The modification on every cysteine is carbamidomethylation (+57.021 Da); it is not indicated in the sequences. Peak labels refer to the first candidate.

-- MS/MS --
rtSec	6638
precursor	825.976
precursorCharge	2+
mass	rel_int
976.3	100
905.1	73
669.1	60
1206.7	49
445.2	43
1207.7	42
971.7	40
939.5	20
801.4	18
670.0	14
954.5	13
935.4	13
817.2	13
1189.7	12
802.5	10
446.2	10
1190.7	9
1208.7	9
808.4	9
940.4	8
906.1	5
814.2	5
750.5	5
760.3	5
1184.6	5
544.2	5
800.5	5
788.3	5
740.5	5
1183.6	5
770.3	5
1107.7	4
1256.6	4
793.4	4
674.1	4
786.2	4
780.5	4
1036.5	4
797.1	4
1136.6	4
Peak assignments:
| m/z | ion |
|---|---|
| 445.2 | y4 |
| 544.2 | y5 |
| 1183.6 | y11 |
| 808.4 | b7 |
| 1036.5 | b9 |
| 1107.7 | b10 |
| 1206.7 | b11 |
| 1189.7 | b11-NH3 |
| 780.5 | a7 |
| 817.2 | p-H2O^2 |
| 446.2 | y4 isotope |
| 1190.7 | b11-NH3 isotope |
| 1207.7 | b11 isotope |
Ranked matches: {"QLLLPRSDLAVPSEL": "very likely, 90%"}
PTMs: none; Intensity explained: 32%; Bond coverage: 5 of 14; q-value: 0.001; Protein: Galectin-3-binding protein (LGALS3BP, Q08380); Precursor neutral mass: 1649.937 Da; Order taken from the database: Q1-L4, P5-S7, D8-L9, P12-L15

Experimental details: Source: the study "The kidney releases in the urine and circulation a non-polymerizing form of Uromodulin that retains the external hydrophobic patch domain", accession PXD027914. The biological source of the sample is Homo sapiens. Conditions of this sample: method: Orbitrap Fusion Lumos, chymotrypsin digest, CID. Protein cleavage by chymotrypsin. Fragmentation by CID. Fragment masses are of low resolution, good to about 0.5 m/z.